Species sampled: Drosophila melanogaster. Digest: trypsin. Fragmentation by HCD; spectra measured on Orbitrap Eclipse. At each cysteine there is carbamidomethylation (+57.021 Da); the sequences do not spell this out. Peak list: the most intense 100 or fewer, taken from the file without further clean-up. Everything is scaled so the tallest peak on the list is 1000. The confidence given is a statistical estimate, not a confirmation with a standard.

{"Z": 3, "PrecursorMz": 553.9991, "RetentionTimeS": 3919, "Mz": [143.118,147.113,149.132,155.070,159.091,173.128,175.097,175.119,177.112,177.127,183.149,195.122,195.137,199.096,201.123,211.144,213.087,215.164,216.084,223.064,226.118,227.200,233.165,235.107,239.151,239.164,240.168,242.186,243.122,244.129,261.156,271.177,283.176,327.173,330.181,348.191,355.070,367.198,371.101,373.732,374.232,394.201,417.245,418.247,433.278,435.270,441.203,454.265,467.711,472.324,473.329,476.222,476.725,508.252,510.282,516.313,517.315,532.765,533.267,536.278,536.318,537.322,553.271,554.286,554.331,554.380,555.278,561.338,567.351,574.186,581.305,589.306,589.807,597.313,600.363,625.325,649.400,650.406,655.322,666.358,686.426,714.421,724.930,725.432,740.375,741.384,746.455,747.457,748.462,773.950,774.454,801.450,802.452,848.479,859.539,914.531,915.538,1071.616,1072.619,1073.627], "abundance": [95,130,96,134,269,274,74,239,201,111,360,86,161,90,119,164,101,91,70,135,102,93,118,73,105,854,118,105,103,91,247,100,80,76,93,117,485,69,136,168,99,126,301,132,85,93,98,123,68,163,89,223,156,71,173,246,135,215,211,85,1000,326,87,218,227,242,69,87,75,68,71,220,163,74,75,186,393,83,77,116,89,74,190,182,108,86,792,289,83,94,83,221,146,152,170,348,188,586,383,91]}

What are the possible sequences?
LSFIKPDIPITFLR [very strong, 99%]

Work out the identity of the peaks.
  173.128 a2
  175.119 y1
  201.123 b2
  271.177 y2-NH3
  330.181 b3-H2O
  348.191 b3
  373.732 y6^2+
  374.232 y6^2+ isotope
  435.270 y3
  454.265 internal IKPD
  536.318 y4
  537.322 y4 isotope
  600.363 y10^2+
  649.400 y5
  650.406 y5 isotope
  686.426 b6
  746.455 y6
  747.457 y6 isotope
  748.462 y6 2nd isotope
  773.950 y13^2+
  774.454 y13^2+ isotope
  801.450 b7
  802.452 b7 isotope
  859.539 y7
  914.531 b8
  915.538 b8 isotope
  1071.616 y9
  1072.619 y9 isotope
  1073.627 y9 2nd isotope

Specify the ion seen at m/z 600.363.
That's y10^2+ at m/z 600.363, in other words the last 10 residues (KPDIPITFLR), charge 2+.

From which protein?
Karyopherin alpha 3 (Kap-alpha3, O76522), residues 200 to 213.